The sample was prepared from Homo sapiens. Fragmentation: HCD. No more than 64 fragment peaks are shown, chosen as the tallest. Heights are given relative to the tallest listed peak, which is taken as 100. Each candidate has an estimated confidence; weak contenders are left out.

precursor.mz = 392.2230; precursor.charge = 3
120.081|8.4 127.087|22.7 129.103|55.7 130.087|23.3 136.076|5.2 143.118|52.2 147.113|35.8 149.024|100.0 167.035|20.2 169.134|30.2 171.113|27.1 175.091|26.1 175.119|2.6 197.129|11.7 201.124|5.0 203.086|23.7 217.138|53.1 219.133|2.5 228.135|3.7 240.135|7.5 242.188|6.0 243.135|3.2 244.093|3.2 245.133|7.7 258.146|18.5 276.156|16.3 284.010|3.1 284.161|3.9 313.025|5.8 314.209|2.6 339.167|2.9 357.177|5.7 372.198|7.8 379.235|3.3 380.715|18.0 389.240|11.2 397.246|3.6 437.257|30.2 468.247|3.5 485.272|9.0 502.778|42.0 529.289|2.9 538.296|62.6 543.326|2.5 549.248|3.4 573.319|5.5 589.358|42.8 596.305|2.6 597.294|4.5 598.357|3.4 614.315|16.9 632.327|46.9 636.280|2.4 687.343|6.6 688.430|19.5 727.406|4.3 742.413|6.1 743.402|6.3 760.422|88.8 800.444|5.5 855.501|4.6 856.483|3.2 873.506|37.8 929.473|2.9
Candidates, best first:
1. VAMIKENLEK: 99%
Calculated monoisotopic mass: 1173.6427 Da | Cleavages seen: 8 of 9 | Source protein: Leucine--tRNA ligase, cytoplasmic (LARS1, Q9P2J5) | Residues: 993-1002 | Species: Homo sapiens | Neutral mass: 1173.647 Da | Order not fixed by the main ion series: E6-N7
Fragment matches: y6 at 760.42, y9^2 at 538.30, y1-H2O at 129.10, int(MI-CO) at 217.14, a2 at 143.12, y5 at 632.33, y8^2 at 502.78, y7 at 873.51, y1 at 147.11, y7^2 at 437.26, b2 at 171.11, int(AM-CO) at 175.09, int(AM) at 203.09, y1-NH3 at 130.09, y2-H2O at 258.15, y6^2 at 380.72, y5-H2O at 614.32, y2 at 276.16, y3 at 389.24, y4-H2O at 485.27, y6-NH3^2 at 372.20, int(MI) at 245.13, y6-NH3 at 743.40, y6-H2O at 742.41, int(IK) at 242.19, int(ENL) at 357.18, y7-H2O at 855.50, int(NL) at 228.14, int(EN) at 244.09, y7-NH3 at 856.48, int(LE) at 243.14, y9-H2O^2 at 529.29, int(ENL-H2O) at 339.17